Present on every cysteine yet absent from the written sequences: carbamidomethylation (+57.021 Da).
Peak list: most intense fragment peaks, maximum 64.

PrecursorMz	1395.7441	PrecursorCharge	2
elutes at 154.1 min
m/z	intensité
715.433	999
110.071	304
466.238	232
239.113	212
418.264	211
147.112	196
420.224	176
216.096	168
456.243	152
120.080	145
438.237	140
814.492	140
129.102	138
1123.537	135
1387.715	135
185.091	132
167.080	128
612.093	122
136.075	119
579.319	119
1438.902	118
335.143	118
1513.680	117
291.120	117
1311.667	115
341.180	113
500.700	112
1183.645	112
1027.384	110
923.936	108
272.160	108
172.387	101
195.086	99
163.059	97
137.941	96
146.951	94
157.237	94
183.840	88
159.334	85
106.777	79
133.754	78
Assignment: HTNILQFNTLQGGEYLFVPSLSALK [90%]
Formula: C129H200N32O37 | Bonds covered: 7 of 24 | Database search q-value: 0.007 | Precursor neutral mass: 2789.474 Da | Residues the ladder does not order: H1-T2, N3-I4, Q6-F17, P19-L21, S22-L24
Fragment annotation: y7 715.433, immonium H 110.071, b4 466.238, b2 239.113, y4 418.264, y1 147.112, int TN 216.096, int PSLSA 456.243, immonium F 120.080, y8 814.492, y1-H2O 129.102, int PS 185.091, int PS-H2O 167.080, immonium Y 136.075, b5 579.319, b3-H2O 335.143, int LSA 272.160

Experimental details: Proteins were digested with trypsin. Instrument used: Q Exactive. Fragmentation used: HCD.